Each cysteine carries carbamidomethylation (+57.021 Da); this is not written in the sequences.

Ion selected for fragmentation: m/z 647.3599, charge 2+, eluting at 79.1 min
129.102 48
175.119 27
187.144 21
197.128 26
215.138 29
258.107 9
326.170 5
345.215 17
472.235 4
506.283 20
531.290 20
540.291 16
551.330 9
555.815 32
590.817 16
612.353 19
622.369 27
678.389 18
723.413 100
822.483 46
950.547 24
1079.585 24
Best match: LTEQVTATFKR (very strong)
Elemental formula: C57H96N16O18
Mass error: -2.8 ppm
Intensity explained: 72%
Cleavages seen: 8 of 10
Precursor neutral mass: 1292.705 Da
Order not shown by the fragments: T8-K10
Peaks accounted for: 175.119: y1+; 187.144: a2+; 197.128: b2-H2O+; 215.138: b2+; 258.107: int. EQ; 326.170: b3-H2O+; 472.235: b4+; 531.290: y9-H2O++; 540.291: y9++; 551.330: y4+; 590.817: y10++; 622.369: y5+; 723.413: y6+; 822.483: y7+; 950.547: y8+; 1079.585: y9+

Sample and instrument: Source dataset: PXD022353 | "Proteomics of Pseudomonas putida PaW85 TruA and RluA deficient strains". Sampled organism(s): Pseudomonas putida KT2440. Conditions of this sample: strain: PaW85 (KT2440 isogenic); material: whole cells; genotype: rluA deletion; medium: M9 glucose + casamino acids; time: mid-log phase. Peptides were generated by digestion with trypsin. Instrument used: LTQ Orbitrap XL.